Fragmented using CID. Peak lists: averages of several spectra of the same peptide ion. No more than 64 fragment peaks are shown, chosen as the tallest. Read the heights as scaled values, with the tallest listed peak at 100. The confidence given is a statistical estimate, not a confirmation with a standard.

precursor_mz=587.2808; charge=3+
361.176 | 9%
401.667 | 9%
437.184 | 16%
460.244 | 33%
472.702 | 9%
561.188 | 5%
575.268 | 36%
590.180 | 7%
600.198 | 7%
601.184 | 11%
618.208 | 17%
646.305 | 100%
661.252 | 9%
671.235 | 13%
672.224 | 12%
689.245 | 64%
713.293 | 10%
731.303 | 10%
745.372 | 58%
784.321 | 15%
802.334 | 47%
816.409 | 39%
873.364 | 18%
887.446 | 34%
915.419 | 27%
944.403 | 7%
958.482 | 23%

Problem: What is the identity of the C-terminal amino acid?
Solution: Arginine, written R.

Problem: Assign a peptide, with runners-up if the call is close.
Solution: QDVC[Carbamidomethyl]DAIAAAVADVGER - 99%

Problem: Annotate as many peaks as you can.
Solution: 361.176: y3, 460.244: y4, 575.268: y5, 600.198: b5-H2O, 601.184: b5-NH3, 618.208: b5, 646.305: y6, 661.252: a6, 671.235: b6-H2O, 672.224: b6-NH3, 689.245: b6, 745.372: y7, 784.321: b7-H2O, 802.334: b7, 816.409: y8, 873.364: b8, 887.446: y9, 944.403: b9, 958.482: y10

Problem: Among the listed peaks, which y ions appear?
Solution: y3, y4, y5, y6, y7, y8, y9 and y10.

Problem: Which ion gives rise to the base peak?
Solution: The peak at m/z 646.305 is the ion y6, which here means the last 6 residues (ADVGER), charge 1+.